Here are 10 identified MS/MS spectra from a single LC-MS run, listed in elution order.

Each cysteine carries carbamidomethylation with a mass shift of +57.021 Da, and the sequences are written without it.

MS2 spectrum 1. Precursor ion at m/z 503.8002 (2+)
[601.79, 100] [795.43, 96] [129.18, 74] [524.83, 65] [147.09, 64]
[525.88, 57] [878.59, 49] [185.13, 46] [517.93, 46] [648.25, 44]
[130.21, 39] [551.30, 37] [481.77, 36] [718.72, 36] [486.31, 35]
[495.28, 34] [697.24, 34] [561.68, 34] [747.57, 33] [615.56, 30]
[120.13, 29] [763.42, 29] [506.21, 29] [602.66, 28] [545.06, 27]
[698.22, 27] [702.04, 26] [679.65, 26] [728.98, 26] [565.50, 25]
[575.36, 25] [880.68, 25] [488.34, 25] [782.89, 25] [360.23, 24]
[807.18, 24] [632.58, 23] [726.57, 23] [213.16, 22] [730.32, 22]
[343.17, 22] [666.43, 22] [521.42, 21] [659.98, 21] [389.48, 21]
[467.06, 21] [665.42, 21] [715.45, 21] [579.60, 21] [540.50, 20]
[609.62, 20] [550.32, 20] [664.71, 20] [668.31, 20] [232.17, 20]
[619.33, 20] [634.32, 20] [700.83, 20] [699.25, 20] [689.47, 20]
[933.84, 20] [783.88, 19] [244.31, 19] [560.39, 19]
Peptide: KYNDILIK, 99%
Modified residues: none | Protein match: Glycine--tRNA ligase beta subunit (glyS, P57235)
Fragment annotation: 129.18 -> y1-18, 147.09 -> y1, 486.31 -> y4, 495.28 -> prec-18^2+, 521.42 -> b4, 634.32 -> b5, 715.45 -> y6, 747.57 -> b6, 878.59 -> y7

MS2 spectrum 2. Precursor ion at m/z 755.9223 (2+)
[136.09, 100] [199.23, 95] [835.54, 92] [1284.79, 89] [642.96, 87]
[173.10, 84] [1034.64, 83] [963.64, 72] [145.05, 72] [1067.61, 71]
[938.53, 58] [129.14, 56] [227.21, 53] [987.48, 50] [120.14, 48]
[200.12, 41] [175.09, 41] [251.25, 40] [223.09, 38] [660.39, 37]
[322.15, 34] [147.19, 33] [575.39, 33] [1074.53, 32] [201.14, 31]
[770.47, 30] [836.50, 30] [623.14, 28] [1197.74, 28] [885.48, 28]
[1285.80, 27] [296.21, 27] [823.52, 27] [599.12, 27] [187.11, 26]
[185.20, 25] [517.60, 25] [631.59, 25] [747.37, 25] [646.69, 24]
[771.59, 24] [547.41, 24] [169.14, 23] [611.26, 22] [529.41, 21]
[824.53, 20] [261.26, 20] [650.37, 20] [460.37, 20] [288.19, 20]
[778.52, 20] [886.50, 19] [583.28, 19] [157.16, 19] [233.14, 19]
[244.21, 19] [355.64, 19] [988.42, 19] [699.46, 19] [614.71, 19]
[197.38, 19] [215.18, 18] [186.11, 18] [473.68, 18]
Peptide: IISYAQGFSQLKR, 99%
Modified residues: none | Protein match: 6-phosphogluconate dehydrogenase, decarboxylating (gnd, P57208)
Fragment annotation: 120.14 -> imm. F, 136.09 -> imm. Y, 157.16 -> y1-18, 175.09 -> y1, 199.23 -> a2, 227.21 -> b2, 296.21 -> b3-18, 631.59 -> y5, 642.96 -> y11^2+, 699.46 -> y12^2+, 778.52 -> y6, 835.54 -> y7, 836.50 -> y7 isotope, 963.64 -> y8, 1034.64 -> y9, 1197.74 -> y10, 1284.79 -> y11, 1285.80 -> y11 isotope

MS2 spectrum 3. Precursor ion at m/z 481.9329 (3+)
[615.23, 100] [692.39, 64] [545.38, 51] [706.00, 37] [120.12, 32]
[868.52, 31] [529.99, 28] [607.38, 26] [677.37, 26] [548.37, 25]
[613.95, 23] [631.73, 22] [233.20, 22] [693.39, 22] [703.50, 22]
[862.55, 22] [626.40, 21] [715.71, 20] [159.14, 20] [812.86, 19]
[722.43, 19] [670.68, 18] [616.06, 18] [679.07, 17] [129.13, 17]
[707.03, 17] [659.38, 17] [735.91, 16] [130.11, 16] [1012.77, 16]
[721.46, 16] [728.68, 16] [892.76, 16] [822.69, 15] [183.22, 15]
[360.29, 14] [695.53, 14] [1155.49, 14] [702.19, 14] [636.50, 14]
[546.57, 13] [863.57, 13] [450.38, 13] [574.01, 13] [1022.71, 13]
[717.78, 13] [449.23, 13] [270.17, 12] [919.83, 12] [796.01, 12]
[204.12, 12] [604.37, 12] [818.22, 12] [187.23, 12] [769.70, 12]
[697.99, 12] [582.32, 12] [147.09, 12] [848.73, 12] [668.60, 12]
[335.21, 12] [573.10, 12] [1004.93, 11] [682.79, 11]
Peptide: EKPIWLEVNSTK, 99%
Modified residues: none | Protein match: Small ribosomal subunit protein uS4 (rpsD, P57567)
Fragment annotation: 129.13 -> y1-18, 147.09 -> y1, 159.14 -> imm. W, 335.21 -> y3, 449.23 -> y4, 545.38 -> y9^2+, 548.37 -> y5, 677.37 -> y6

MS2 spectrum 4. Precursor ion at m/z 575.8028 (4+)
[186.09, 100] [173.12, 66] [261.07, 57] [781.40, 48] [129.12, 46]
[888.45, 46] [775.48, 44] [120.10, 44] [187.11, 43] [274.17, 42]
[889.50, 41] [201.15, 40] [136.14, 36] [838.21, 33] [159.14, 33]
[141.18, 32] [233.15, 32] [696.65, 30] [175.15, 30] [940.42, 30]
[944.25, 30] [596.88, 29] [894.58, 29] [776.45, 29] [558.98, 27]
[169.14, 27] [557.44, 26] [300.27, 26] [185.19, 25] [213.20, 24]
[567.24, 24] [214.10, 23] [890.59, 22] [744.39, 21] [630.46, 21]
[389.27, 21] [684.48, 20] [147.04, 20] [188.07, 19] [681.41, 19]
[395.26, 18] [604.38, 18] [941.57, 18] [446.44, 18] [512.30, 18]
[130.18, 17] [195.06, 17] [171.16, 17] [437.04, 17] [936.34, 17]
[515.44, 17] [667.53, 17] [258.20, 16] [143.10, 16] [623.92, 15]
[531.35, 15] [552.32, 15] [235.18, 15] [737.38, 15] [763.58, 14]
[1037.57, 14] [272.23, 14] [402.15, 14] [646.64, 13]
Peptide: NVSIVLLGHADKIGSDEYNQK, 99%
Modified residues: none | Protein match: Outer membrane protein A (ompA, P57414)
Fragment annotation: 129.12 -> y1-18, 136.14 -> imm. Y, 147.04 -> y1, 186.09 -> a2, 195.06 -> y3^2+, 258.20 -> y2-17, 389.27 -> y3, 552.32 -> y4, 596.88 -> y16^3+, 667.53 -> y18^3+, 681.41 -> y5, 684.48 -> y12^2+, 696.65 -> y19^3+, 781.40 -> y14^2+, 838.21 -> y15^2+, 894.58 -> y16^2+, 940.42 -> y8, 941.57 -> y8 isotope, 944.25 -> y17^2+

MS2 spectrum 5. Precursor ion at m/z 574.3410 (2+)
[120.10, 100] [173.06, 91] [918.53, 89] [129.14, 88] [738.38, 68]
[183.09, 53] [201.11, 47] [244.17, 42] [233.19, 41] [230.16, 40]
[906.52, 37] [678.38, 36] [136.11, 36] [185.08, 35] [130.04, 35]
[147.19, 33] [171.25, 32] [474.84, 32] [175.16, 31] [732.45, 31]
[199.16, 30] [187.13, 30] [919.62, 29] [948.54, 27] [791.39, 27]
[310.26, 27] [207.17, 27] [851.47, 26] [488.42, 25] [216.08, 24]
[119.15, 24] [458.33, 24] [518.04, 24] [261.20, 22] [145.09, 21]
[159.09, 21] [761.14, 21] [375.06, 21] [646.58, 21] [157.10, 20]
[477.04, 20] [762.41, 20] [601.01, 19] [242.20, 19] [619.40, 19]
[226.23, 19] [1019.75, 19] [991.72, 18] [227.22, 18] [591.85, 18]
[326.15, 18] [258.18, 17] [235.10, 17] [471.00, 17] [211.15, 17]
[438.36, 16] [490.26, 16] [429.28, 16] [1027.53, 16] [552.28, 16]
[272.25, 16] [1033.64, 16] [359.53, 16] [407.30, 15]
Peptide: KLSIDISFPK, 90%
Modified residues: none | Protein match: tRNA-2-methylthio-N(6)-dimethylallyladenosine synthase (miaB, P57516)
Fragment annotation: 120.10 -> imm. F, 129.14 -> y1-18, 147.19 -> y1, 226.23 -> y2-18, 242.20 -> b2, 244.17 -> y2, 906.52 -> y8, 1019.75 -> y9

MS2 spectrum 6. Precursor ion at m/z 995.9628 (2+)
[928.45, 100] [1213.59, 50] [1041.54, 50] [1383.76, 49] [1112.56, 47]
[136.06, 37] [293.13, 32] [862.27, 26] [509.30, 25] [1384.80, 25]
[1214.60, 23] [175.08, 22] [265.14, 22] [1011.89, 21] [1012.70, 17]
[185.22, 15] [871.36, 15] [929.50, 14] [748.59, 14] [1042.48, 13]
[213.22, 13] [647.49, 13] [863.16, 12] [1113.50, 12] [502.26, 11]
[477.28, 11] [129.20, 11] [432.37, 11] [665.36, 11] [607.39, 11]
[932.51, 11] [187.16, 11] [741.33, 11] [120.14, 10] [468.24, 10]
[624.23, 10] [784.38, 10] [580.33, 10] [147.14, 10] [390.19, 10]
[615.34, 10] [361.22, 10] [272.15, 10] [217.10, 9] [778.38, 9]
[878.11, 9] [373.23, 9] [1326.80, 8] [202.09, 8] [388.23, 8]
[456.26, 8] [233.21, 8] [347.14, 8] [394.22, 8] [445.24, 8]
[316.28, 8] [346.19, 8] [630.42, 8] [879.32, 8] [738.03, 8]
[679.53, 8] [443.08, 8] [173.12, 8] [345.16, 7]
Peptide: YETDVGLTAIGSCFSSQR, 99%
Modified residues: only the fixed ones | Protein match: Porin-like protein BU359 (BU359, P57440)
Fragment annotation: 120.14 -> imm. F, 175.08 -> y1, 265.14 -> a2, 293.13 -> b2, 373.23 -> y3-17, 390.19 -> y3, 394.22 -> b3, 477.28 -> y4, 509.30 -> b4, 580.33 -> a5, 607.39 -> y11^2+ or y5-17, 624.23 -> y5, 665.36 -> b6, 778.38 -> b7, 784.38 -> y6, 871.36 -> y7, 928.45 -> y8, 929.50 -> y8 isotope, 932.51 -> b9-18, 1041.54 -> y9, 1042.48 -> y9 isotope, 1112.56 -> y10, 1113.50 -> y10 isotope, 1213.59 -> y11, 1214.60 -> y11 isotope, 1326.80 -> y12, 1383.76 -> y13, 1384.80 -> y13 isotope

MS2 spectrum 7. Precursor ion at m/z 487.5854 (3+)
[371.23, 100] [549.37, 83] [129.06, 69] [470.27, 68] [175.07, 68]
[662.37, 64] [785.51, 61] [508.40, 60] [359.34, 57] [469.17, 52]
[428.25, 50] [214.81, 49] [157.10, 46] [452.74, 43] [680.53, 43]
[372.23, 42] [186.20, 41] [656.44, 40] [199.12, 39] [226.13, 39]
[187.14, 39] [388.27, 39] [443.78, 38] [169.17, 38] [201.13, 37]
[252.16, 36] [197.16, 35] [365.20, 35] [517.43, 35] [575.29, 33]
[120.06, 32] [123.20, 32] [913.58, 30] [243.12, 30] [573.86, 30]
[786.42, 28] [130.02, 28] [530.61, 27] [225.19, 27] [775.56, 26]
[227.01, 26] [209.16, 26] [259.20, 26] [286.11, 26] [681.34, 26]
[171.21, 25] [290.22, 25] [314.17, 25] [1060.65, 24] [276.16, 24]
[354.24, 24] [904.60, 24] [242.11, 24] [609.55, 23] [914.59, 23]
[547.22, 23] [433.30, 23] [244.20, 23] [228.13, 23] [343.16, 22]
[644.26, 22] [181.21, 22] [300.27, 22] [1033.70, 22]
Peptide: ENALEELIMKDR, 99%
Modified residues: none | Protein match: Translation initiation factor IF-2 (infB, P57458)
Fragment annotation: 157.10 -> y1-18, 175.07 -> y1, 259.20 -> y6^3+, 290.22 -> y2, 388.27 -> y6^2+, 428.25 -> b4, 452.74 -> y7^2+, 517.43 -> y8^2+, 549.37 -> y4, 573.86 -> y9^2+, 609.55 -> y10^2+, 644.26 -> b11^2+ or y5-18, 662.37 -> y5, 775.56 -> y6, 904.60 -> y7, 1033.70 -> y8

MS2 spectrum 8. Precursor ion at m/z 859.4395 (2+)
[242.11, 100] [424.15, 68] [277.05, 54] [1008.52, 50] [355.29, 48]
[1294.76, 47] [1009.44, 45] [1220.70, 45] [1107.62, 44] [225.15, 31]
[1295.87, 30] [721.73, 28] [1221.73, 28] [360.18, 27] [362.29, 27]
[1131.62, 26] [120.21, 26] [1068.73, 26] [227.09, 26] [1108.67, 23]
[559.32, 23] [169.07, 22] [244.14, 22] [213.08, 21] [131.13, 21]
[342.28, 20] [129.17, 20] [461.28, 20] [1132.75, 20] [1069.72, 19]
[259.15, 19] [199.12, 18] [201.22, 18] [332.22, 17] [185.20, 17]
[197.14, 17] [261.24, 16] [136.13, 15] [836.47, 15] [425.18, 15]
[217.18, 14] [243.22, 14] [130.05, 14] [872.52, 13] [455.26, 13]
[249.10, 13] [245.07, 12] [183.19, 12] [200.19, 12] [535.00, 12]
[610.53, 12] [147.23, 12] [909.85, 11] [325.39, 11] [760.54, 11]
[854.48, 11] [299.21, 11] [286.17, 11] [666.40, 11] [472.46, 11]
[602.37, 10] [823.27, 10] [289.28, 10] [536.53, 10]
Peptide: M(ox)EFPEPVISISVEPK, 99%
Modified residues: oxidation on M1 | Protein match: Elongation factor G (fusA, P57593)
Fragment annotation: 120.21 -> imm. F, 129.17 -> y1-18, 147.23 -> y1, 227.09 -> y2-17, 244.14 -> y2, 249.10 -> a2, 259.15 -> b2-18, 277.05 -> b2, 424.15 -> b3, 425.18 -> b3 isotope, 455.26 -> y4-17, 535.00 -> y10^2+, 559.32 -> y5, 854.48 -> y8-18, 872.52 -> y8, 1068.73 -> y10, 1069.72 -> y10 isotope, 1131.62 -> a10, 1294.76 -> y12, 1295.87 -> y12 isotope

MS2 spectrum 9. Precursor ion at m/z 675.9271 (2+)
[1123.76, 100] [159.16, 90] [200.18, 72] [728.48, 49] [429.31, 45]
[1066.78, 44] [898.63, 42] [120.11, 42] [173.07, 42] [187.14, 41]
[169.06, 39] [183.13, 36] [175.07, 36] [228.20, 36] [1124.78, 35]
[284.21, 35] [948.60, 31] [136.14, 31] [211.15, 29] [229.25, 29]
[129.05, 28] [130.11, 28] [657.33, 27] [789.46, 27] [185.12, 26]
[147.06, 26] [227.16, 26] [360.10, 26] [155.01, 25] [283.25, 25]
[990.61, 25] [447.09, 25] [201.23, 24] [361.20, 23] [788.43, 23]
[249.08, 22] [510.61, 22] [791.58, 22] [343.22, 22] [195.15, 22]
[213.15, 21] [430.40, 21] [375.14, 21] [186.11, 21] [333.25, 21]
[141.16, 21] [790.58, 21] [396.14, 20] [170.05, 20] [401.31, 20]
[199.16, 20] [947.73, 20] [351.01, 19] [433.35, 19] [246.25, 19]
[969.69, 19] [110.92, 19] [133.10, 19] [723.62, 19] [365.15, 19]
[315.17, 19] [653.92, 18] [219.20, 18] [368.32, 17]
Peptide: NIGPAGITIIIIR, 99%
Modified residues: none | Protein match: Phosphoserine aminotransferase (serC, P57397)
Fragment annotation: 175.07 -> y1, 200.18 -> a2, 211.15 -> b2-17, 228.20 -> b2, 365.15 -> b4-17, 401.31 -> y3, 728.48 -> y6, 898.63 -> y8, 969.69 -> y9, 1066.78 -> y10, 1123.76 -> y11, 1124.78 -> y11 isotope

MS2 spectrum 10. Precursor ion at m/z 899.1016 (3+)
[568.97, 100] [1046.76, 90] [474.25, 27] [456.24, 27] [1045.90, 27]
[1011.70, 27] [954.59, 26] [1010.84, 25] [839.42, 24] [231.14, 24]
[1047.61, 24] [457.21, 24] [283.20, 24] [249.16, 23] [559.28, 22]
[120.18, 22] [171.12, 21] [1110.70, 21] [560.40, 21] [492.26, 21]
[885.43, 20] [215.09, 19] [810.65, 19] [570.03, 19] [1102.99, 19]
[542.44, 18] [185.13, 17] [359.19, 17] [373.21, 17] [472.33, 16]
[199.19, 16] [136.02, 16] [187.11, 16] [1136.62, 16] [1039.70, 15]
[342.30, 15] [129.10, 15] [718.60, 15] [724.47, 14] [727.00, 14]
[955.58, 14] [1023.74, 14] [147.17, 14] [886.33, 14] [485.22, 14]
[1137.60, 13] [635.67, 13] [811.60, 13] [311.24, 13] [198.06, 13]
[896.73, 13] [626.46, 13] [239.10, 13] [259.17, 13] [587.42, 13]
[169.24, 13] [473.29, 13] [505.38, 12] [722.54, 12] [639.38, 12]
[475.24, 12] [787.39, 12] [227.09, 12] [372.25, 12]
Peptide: EFNTIAIDDGIAMGHSGMLYSLPSR, 99%
Modified residues: none | Protein match: Dihydroxy-acid dehydratase (ilvD, P57656)
Fragment annotation: 120.18 -> imm. F, 136.02 -> imm. Y, 249.16 -> a2, 259.17 -> b2-18, 359.19 -> y3, 373.21 -> b3-18, 472.33 -> y4, 474.25 -> b4-18, 492.26 -> b4, 559.28 -> y5, 587.42 -> b5-18, 718.60 -> y13^2+, 722.54 -> y6, 810.65 -> y15^2+, 896.73 -> y17^2+, 1010.84 -> y19^2+, 1023.74 -> y9, 1045.90 -> y20^2+, 1110.70 -> y10

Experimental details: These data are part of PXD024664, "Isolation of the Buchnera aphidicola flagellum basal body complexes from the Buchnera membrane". The analysed material came from Buchnera aphidicola str. APS (Acyrthosiphon pisum). Buchnera cells isolated from pea aphids, lysed (lysozyme, EDTA, Triton, DNase), pH 10, 5000g spins, 30,000g pellet in TET buffer; SDS-PAGE bands excised; C18 nanoLC-MS/MS on Orbitrap Fusion, HCD; SEQUEST/Proteome Discoverer. Conditions of this sample: strain: APS (symbiont of Acyrthosiphon pisum); material: Buchnera cells isolated from pea aphids; host: Acyrthosiphon pisum line LSR1, 4th instar. Protein cleavage by trypsin. The peptides were measured on Orbitrap Fusion. Low-resolution MS/MS; allow 0.5 m/z on fragment masses.